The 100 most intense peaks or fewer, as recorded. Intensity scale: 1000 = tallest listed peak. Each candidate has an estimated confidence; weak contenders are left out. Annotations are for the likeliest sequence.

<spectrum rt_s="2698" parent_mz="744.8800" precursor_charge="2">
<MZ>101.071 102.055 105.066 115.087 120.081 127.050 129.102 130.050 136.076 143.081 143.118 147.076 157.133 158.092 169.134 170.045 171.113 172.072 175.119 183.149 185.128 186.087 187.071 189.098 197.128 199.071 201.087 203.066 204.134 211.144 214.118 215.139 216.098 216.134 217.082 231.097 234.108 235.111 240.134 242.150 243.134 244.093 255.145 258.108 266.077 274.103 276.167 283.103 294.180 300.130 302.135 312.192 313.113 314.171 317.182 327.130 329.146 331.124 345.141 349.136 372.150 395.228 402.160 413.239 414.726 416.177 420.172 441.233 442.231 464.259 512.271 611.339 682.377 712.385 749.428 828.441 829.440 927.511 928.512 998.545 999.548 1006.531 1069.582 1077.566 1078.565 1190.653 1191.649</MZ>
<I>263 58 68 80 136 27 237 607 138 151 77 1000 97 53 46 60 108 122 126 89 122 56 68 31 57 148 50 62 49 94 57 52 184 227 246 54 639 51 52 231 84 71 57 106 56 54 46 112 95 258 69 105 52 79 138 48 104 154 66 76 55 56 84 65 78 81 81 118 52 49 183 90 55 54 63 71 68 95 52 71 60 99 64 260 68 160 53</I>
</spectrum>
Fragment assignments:
147.076: y1
234.108: y2
349.136: y3
420.172: y4
216.134: b2
317.182: b3
828.441: b8
414.726: b8 2+
927.511: b9
464.259: b9 2+
998.545: b10
1069.582: b11
130.050: y1-NH3
216.098: y2-H2O
217.082: y2-NH3
331.124: y3-H2O
402.160: y4-H2O
611.339: b6-NH3
115.087: internal AA-CO
143.081: internal AA
143.118: internal AV-CO
171.113: internal AV
183.149: internal PL-CO
187.071: internal AD
197.128: internal LT-H2O
201.087: internal EA
203.066: internal DS
211.144: internal PL
214.118: internal AAA
215.139: internal LT
231.097: internal TE
242.150: internal AVA
258.108: internal AAD
274.103: internal ADS
294.180: internal TPL-H2O
302.135: internal TEA
312.192: internal TPL
329.146: internal AAAD
345.141: internal AADS
413.239: internal TPLT
441.233: internal PLTE
512.271: internal PLTEA
101.071: imm(Q)
102.055: imm(E)
235.111: y2 isotope
829.440: b8 isotope
928.512: b9 isotope
999.548: b10 isotope
Possible sequences:
* SKTPLTEAVAAADSQ (confident)
Modifications: none; Chemical formula: C62H105N17O25; Precursor mass error: -0.9 ppm; Share of listed intensity explained: 66%; Bond coverage: 9 of 14; Termini: one end was not made by the enzyme; Order taken from the database: S1-K2, P4-A8

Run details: Source species: Synechococcus elongatus PCC 7942 = FACHB-805. Experimental condition: strain: PCC 7942; material: isolated thylakoid membranes; genotype: wild type; medium: BG11; treatment: growth light (40 µmol photons m-2 s-1); time: 14 days. Enzyme used for proteolysis: trypsin. The data come from Q Exactive.